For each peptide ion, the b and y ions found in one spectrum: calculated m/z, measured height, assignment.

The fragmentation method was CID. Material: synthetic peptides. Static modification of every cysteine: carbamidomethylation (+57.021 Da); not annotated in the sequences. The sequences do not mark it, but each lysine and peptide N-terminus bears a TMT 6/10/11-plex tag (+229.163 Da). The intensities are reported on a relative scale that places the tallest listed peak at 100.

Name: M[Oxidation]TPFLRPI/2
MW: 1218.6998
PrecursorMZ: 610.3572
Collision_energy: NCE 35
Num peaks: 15
229.155 23 y2
371.734 2 y6(2+)
377.206 16 b1
385.256 6 y3
478.253 19 b2
496.283 100 b6(2+)
498.340 9 y4
544.810 72 b7(2+)
575.306 2 b3
645.408 2 y5
722.374 14 b4
742.461 56 y6
835.459 27 b5
843.509 32 y7
991.560 7 b6

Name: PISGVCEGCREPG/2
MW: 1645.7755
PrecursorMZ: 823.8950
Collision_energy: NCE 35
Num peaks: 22
440.307 21 b2
458.236 3 y4
527.339 13 b3
584.361 12 b4
618.266 10 y5
660.787 2 y12(2+)
673.331 55 b10(2+)
675.288 42 y6
683.429 24 b5
737.853 100 b11(2+)
786.379 12 b12(2+)
804.331 5 y7
843.460 11 b6
964.361 14 y8
972.502 40 b7
1029.524 9 b8
1063.430 6 y9
1120.451 21 y10
1189.554 8 b9
1207.483 40 y11
1320.567 6 y12
1474.698 4 b11

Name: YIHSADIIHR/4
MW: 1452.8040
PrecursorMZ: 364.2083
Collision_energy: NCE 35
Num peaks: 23
156.593 10 y2(2+)
175.119 11 y1
213.135 8 y3(2+)
242.142 2 y6(3+)
269.677 39 y4(2+)
271.152 1 y7(3+)
312.178 100 y2
316.839 8 y8(3+)
322.192 20 b3(2+)
327.190 3 y5(2+)
393.234 5 b1
401.226 3 b5(2+)
406.225 36 y7(2+)
425.262 22 y3
427.238 8 b9(3+)
458.740 99 b6(2+)
474.754 4 y8(2+)
506.318 63 b2
515.282 43 b7(2+)
538.346 3 y4
571.824 3 b8(2+)
643.377 1 b3
653.373 3 y5

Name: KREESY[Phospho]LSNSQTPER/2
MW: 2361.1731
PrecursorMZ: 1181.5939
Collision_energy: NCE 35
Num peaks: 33
401.214 20 y3
502.262 5 y4
587.428 18 b1
630.321 10 y5
717.353 23 y6
743.529 36 b2
766.400 4 b8(2+)
810.333 1 y13(2+)
823.421 2 b9(2+)
831.396 28 y7
866.937 1 b10(2+)
872.572 68 b3
888.383 4 y14(2+)
918.428 30 y8
930.966 6 b11(2+)
981.490 6 b12(2+)
1001.614 100 b4
1030.017 8 b13(2+)
1031.512 16 y9
1088.646 12 b5
1094.538 42 b14(2+)
1274.541 6 y10
1331.676 8 b6
1361.573 38 y11
1444.760 18 b7
1490.616 5 y12
1531.792 3 b8
1619.658 6 y13
1645.835 9 b9
1732.867 3 b10
1775.760 12 y14
1860.926 10 b11
1961.973 8 b12

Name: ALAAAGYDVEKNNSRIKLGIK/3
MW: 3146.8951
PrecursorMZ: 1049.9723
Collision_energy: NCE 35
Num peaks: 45
301.207 7 b1
376.276 19 y1
414.291 28 b2
485.328 39 b3
489.360 4 y2
546.381 11 y3
556.366 35 b4
627.403 25 b5
643.458 2 y7(2+)
659.465 12 y4
684.424 16 b6
686.974 5 y8(2+)
743.995 7 y9(2+)
774.445 2 b11(2+)
801.017 9 y10(2+)
831.467 5 b12(2+)
847.488 12 b7
888.488 12 b13(2+)
932.004 5 b14(2+)
962.514 82 b8
979.646 98 y11(2+)
1010.055 23 b15(2+)
1016.723 39 y5
1061.583 7 b9
1093.701 100 y13(2+)
1129.807 14 y6
1151.215 25 y14(2+)
1190.625 19 b10
1232.746 16 y15(2+)
1245.226 14 b17(2+)
1261.257 70 y16(2+)
1285.908 5 y7
1296.776 79 y17(2+)
1301.768 11 b18(2+)
1330.279 16 b19(2+)
1332.294 74 y18(2+)
1367.813 77 y19(2+)
1372.940 18 y8
1386.821 23 b20(2+)
1424.355 61 y20(2+)
1486.983 21 y9
1547.883 4 b11
1601.026 2 y10
1661.926 4 b12
1958.284 2 y11

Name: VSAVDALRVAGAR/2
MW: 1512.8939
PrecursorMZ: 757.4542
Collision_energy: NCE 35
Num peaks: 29
303.178 1 y3
329.239 7 b1
374.215 4 y4
407.256 3 y8(2+)
416.271 5 b2
464.770 1 y9(2+)
473.283 12 y5
487.308 14 b3
514.304 1 y10(2+)
549.823 3 y11(2+)
570.851 6 b9(2+)
586.376 7 b4
593.339 3 y12(2+)
606.369 5 b10(2+)
629.384 7 y6
670.398 22 b12(2+)
701.403 100 b5
742.468 20 y7
772.440 3 b6
813.505 71 y8
885.524 3 b7
928.532 7 y9
1027.601 2 y10
1041.625 7 b8
1098.638 3 y11
1140.694 2 b9
1185.670 7 y12
1268.752 1 b11
1339.790 14 b12

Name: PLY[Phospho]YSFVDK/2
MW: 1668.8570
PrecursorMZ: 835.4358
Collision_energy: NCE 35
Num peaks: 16
376.276 86 y1
412.739 6 y5(2+)
440.307 13 b2
491.303 20 y2
590.371 17 y3
683.337 27 b3
737.440 14 y4
824.472 15 y5
846.400 11 b4
933.432 4 b5
987.535 22 y6
1080.500 9 b6
1179.569 24 b7
1230.565 12 y7
1294.596 100 b8
1343.649 4 y8

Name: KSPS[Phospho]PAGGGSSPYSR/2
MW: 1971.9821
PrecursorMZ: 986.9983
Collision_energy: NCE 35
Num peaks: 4
587.428 1 b1
674.460 2 b2
938.433 100 y10
1035.485 5 y11

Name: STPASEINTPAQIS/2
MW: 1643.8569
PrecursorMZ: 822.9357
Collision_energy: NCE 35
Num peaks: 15
418.230 6 y4
515.282 47 y5
586.340 6 b4
616.330 14 y6
673.372 17 b5
730.373 11 y7
802.414 11 b6
843.457 6 y8
915.498 28 b7
972.500 8 y9
1029.541 22 b8
1059.532 3 y10
1130.569 100 y11
1227.642 6 b10
1298.679 6 b11

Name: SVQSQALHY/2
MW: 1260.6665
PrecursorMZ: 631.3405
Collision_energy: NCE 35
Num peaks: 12
317.202 1 b1
319.140 31 y2
416.271 17 b2
432.224 4 y3
503.261 2 y4
540.804 90 b8(2+)
544.329 7 b3
718.352 1 y6
759.420 9 b5
830.457 31 b6
943.541 100 b7
945.479 2 y8

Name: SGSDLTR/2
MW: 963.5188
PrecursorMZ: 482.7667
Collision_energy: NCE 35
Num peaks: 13
175.119 19 y1
276.167 4 y2
296.158 2 y5(2+)
317.202 2 b1
374.224 5 b2
389.251 75 y3
461.256 57 b3
504.278 4 y4
576.283 100 b4
591.310 4 y5
648.331 5 y6
689.367 21 b5
790.414 17 b6

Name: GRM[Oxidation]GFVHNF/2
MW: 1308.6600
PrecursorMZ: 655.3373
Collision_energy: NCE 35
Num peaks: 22
258.632 1 y4(2+)
280.129 2 y2
287.192 1 b1
324.178 1 b4(2+)
360.677 1 y6(2+)
397.713 2 b5(2+)
417.188 11 y3
434.195 2 y7(2+)
443.293 7 b2
447.247 1 b6(2+)
512.245 3 y8(2+)
515.776 35 b7(2+)
516.257 8 y4
572.798 100 b8(2+)
590.328 18 b3
663.325 3 y5
720.346 6 y6
794.418 4 b5
867.382 2 y7
893.486 13 b6
1030.545 4 b7
1144.588 1 b8

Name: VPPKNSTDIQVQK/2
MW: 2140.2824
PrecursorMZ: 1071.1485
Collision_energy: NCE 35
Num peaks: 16
329.239 2 b1
376.276 1 y1
504.334 2 y2
603.403 1 y3
731.461 1 y4
809.980 4 y10(2+)
844.545 9 y5
858.506 3 y11(2+)
883.514 1 b12(2+)
907.033 100 y12(2+)
994.645 1 b5
1261.695 2 y9
1297.752 5 b8
1410.836 1 b9
1637.963 1 b11
1813.058 9 y12

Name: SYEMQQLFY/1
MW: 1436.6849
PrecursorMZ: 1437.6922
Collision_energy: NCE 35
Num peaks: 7
480.266 3 b2
609.308 17 b3
740.349 14 b4
868.407 29 b5
996.466 77 b6
1109.550 100 b7
1256.618 97 b8